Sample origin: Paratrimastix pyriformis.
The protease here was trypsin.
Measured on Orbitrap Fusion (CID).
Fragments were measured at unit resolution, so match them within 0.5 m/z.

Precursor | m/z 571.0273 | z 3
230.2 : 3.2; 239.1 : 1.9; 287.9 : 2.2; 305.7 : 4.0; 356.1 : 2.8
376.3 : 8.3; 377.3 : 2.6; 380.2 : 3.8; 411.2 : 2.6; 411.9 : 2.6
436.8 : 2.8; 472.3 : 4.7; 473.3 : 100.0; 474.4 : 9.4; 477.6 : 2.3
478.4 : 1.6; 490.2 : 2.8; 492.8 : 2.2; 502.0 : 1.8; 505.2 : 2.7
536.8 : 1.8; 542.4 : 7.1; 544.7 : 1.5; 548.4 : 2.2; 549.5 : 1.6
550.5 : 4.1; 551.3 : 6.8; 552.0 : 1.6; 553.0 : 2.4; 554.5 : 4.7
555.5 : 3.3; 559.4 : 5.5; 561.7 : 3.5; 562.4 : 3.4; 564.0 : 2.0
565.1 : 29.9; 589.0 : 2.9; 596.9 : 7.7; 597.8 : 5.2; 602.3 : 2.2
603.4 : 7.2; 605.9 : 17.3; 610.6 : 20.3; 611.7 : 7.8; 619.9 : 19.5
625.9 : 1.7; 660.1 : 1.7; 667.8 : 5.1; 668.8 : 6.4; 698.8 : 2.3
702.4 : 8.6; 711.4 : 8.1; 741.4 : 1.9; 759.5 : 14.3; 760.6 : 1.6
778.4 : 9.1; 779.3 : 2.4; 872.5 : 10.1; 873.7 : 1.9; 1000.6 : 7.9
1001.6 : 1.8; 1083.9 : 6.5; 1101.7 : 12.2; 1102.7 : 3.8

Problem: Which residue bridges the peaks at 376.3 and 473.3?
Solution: Measured gap 97.0 versus residue mass 97.1: a match to proline (P).

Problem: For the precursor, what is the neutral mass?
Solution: First m/z − 1.00728, then × 3: 1710.060 Da.

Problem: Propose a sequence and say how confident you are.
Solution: [TMT6plex]-FLIVGLQTHPK[TMT6plex]
Confidence in the match: 0.99

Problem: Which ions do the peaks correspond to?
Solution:
305.7  y3²⁺
376.3  y1
380.2  b5²⁺
436.8  b6²⁺
472.3  b2-H2O
473.3  y2
474.4  y2 isotope
490.2  b2
505.2  y7²⁺
551.3  b8²⁺
565.1  p-H2O³⁺
603.4  b3
619.9  b9²⁺
702.4  b4
711.4  y4
759.5  b5
760.6  b5 isotope
872.5  b6
873.7  b6 isotope
1000.6  b7
1001.6  b7 isotope
1101.7  b8
1102.7  b8 isotope